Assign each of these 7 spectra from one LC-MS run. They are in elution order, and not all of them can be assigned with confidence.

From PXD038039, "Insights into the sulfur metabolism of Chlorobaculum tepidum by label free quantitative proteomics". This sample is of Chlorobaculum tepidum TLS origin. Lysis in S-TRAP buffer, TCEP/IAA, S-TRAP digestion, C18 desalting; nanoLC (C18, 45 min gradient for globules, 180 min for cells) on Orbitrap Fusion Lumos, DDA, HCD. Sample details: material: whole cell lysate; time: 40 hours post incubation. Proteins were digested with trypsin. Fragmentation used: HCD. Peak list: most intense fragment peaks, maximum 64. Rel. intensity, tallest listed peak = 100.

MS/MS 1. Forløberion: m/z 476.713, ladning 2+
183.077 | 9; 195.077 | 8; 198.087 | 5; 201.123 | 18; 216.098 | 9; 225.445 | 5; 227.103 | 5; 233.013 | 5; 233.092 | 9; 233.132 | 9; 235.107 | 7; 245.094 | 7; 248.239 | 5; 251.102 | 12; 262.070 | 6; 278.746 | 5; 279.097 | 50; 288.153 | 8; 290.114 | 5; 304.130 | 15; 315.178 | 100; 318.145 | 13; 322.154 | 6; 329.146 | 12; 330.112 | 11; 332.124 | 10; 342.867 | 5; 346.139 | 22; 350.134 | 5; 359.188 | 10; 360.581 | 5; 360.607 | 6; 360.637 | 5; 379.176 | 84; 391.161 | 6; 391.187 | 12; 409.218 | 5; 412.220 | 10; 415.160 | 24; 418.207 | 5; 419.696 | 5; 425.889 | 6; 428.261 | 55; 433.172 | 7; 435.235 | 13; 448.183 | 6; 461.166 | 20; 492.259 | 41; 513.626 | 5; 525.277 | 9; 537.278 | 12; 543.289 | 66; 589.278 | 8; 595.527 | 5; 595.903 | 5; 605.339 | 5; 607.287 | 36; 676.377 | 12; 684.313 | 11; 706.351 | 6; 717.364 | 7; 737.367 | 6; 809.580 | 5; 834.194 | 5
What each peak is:
315.178: y3-CH4SO+
379.176: y3+
543.289: y5-CH4SO+
428.261: y4-CH4SO+
492.259: y4+
607.287: y5+
346.139: b3+
461.166: b4+
318.145: a3+
183.077: b2+
589.278: y5-H2O+
433.172: a4+
322.154: y2+
706.351: y6-CH4SO+
350.134: int(AYD)
Rank 1: (pyro)-EAYDLGM(ox)R
Certainty: 70%
Could also be: none

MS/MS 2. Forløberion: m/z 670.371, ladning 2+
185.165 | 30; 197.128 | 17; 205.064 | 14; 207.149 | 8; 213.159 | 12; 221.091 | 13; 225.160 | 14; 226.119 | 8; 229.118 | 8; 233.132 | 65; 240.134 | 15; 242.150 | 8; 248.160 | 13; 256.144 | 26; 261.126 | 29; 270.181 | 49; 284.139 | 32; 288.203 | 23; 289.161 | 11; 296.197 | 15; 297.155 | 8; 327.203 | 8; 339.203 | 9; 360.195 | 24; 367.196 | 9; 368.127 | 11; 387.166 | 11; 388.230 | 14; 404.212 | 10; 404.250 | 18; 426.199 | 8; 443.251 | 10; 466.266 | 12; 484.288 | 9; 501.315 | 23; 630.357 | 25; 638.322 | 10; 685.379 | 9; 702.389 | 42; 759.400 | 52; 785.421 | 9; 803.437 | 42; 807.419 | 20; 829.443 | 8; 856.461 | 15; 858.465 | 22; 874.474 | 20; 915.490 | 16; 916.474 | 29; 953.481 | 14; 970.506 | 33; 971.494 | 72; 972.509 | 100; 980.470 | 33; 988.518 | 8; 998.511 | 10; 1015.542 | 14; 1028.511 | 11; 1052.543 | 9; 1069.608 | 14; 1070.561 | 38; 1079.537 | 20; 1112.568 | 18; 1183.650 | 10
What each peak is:
971.494: y9+
270.181: b3+
803.437: y7+
702.389: y6+
1070.561: y10+
288.203: y2+
501.315: y4+
874.474: y8+
856.461: y8-H2O+
466.266: b5+
1183.650: y11+
1052.543: b11+
484.288: y4-NH3+
785.421: y7-H2O+
327.203: int(NVI)
Rank 1: GVLVN(-nh3)ATSNNVIR
Certainty: 75%
Could also be: none

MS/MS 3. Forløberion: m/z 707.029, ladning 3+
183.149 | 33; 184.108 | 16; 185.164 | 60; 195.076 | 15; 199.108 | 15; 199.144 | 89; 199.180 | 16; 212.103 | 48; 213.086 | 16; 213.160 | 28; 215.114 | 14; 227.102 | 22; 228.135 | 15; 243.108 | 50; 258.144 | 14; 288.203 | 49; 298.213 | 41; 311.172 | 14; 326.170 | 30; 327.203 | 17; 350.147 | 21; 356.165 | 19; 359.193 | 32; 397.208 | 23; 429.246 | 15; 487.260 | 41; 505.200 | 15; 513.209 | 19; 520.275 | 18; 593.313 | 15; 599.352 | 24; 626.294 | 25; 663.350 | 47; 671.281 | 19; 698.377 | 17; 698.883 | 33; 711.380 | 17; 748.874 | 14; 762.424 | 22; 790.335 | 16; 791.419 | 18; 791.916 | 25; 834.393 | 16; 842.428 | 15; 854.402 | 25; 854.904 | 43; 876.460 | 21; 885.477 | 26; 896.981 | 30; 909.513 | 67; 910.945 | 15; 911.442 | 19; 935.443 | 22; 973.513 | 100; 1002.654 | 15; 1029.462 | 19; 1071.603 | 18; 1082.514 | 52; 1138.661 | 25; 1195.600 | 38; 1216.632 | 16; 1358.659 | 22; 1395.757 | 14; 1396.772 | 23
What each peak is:
199.144: b2+
1082.514: y9+
854.904: y14++ M+1
298.213: b3+
1195.600: y10+
854.402: y14++
1358.659: y11+
935.443: y8+
911.442: y15++ M+1
520.275: y4+
834.393: y7+
910.945: y15++
Rank 1: VVVLPDHYIFTANEHAHR picked at isotope +1
Certainty: 90%
Could also be: none

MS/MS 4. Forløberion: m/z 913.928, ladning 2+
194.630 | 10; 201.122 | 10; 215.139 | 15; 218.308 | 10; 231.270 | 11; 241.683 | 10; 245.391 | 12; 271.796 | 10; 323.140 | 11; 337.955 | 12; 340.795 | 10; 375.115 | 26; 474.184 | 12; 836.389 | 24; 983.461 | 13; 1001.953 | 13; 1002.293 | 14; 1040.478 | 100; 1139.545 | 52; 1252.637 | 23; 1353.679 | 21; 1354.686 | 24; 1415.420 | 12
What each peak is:
1040.478: y10+
1139.545: y11+
375.115: b4+
1354.686: y13+ M+1
836.389: y8+
1252.637: y12+
1353.679: y13+
215.139: int(TL)
983.461: y9+
474.184: b5+
201.122: int(VT)
Rank 1: SGDDVTLVGFGTFTTGD(-h2o)R
Certainty: 10%
Could also be: SGDDVTLVGFGT(-h2o)FTTGDR - 10%; SGDDVTLVGFGTFT(-h2o)TGDR - 10%; SGDDVTLVGFGTFTT(-h2o)GDR - 10%
The peaks do not settle the modification site.

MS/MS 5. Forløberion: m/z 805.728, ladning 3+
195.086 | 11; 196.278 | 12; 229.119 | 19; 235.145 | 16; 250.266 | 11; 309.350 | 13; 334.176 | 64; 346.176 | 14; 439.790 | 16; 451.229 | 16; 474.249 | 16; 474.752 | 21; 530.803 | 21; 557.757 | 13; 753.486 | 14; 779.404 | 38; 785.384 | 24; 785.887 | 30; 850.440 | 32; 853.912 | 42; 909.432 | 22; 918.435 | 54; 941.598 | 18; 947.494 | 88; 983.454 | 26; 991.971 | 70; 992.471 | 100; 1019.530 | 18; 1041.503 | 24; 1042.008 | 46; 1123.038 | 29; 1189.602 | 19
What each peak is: -
Rank 1: unknown

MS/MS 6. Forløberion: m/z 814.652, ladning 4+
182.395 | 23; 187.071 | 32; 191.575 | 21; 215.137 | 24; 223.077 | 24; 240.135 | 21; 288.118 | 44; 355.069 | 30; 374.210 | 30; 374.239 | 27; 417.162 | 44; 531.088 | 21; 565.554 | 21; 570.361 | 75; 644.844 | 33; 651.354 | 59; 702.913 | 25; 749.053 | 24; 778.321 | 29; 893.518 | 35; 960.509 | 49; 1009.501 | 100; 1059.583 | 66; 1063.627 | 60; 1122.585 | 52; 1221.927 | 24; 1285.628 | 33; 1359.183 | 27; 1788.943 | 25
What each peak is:
1009.501: y9+
651.354: y5+
1122.585: y10+
417.162: b4+
288.118: b3+
374.210: y3-NH3+
Rank 1: TGEELSAEQIHELFQKEYIGATEPYLMK picked at isotope +1
Certainty: 55%
Could also be: none

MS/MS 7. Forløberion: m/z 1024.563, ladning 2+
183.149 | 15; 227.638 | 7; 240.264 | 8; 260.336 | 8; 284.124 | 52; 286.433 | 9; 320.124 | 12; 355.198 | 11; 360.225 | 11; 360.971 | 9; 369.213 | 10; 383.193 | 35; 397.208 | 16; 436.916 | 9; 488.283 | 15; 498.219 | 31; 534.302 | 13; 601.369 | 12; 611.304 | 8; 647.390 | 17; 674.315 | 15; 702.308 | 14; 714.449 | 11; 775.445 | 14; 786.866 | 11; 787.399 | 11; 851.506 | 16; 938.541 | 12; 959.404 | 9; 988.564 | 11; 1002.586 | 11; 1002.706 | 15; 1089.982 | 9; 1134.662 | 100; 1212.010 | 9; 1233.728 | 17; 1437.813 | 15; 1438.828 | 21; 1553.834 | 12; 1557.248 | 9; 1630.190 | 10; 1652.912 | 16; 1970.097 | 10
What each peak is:
1134.662: y11+
284.124: int(PGE)
383.193: int(PGEV)
498.219: int(PGEVD)
1438.828: y14+ M+1
1233.728: y12+
647.390: int(PVSHLL)
851.506: y8+
397.208: b4+
183.149: a2+
1437.813: y14+
488.283: y5+
534.302: int(PVSHL)
601.369: y6+
320.124: int(DGF)
938.541: y9+
360.225: y4+
714.449: y7+
369.213: a4+
611.304: b6+
Rank 1: LPGEVDGFVPVSHLLQGGVK
Certainty: 99%
Could also be: none